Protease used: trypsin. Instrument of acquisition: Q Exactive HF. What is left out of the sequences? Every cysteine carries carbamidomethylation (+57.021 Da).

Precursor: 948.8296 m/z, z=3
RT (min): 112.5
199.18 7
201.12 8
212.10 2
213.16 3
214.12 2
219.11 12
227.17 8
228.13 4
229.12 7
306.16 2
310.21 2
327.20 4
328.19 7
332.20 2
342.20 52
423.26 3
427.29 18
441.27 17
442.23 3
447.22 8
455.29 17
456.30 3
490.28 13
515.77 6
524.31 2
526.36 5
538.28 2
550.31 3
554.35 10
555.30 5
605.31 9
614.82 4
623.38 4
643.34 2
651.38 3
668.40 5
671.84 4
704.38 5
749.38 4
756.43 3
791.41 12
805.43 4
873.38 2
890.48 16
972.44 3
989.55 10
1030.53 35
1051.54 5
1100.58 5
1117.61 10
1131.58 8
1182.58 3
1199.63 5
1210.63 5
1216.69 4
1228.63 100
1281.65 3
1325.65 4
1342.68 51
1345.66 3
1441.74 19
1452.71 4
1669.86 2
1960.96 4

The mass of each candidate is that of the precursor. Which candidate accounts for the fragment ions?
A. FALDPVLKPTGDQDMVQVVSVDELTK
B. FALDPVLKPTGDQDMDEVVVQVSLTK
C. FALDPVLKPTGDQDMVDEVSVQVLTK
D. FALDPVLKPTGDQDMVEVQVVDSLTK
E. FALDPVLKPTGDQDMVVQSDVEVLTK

Pick A, FALDPVLKPTGDQDMVQVVSVDELTK.

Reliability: confident
Fragment matches:
mz,ion
490.28,y4+
605.31,y5+
704.38,y6+
791.41,y7+
890.48,y8+
989.55,y9+
1117.61,y10+
1216.69,y11+
1960.96,y18+
1199.63,y22++
219.11,b2+
332.20,b3+
447.22,b4+
643.34,b6+
756.43,b7+
749.38,b14++
1100.58,y10-NH3+
550.31,y10-H2O++
310.21,internal-PVL
327.20,internal-KPT